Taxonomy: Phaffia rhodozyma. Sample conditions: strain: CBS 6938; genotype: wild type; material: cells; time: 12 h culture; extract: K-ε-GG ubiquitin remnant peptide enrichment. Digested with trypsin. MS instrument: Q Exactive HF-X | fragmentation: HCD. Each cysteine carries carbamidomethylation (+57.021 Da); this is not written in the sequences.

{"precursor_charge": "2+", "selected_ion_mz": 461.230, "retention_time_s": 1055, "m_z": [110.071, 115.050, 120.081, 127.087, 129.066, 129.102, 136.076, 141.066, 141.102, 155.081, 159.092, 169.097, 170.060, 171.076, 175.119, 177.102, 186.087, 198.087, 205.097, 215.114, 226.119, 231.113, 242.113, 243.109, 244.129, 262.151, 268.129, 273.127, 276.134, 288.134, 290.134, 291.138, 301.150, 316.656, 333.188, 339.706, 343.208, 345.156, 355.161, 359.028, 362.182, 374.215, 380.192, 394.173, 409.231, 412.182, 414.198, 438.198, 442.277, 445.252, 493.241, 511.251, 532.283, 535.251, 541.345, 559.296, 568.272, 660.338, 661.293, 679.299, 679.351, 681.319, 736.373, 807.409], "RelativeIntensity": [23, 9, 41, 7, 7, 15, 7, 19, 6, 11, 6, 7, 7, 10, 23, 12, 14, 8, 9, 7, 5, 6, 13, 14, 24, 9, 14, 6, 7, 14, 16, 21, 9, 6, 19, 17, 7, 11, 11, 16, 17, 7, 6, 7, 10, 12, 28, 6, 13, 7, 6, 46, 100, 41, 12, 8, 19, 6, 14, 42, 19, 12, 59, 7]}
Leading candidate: GGAGFAQASR 99%
Formula: C38H60N14O13
Bond coverage: 7 of 9
From protein: RNA polymerase II degradation factor 1 (A0A0F7SML3)
Location: 108-117
Marked peaks: 175.119 is y_1, 262.151 is y_2, 333.188 is y_3, 532.283 is y_5, 679.351 is y_6, 736.373 is y_7, 807.409 is y_8, 115.050 is b_2, 186.087 is b_3, 243.109 is b_4, 215.114 is a_4, 276.134 is AGF internal, 120.081 is immonium F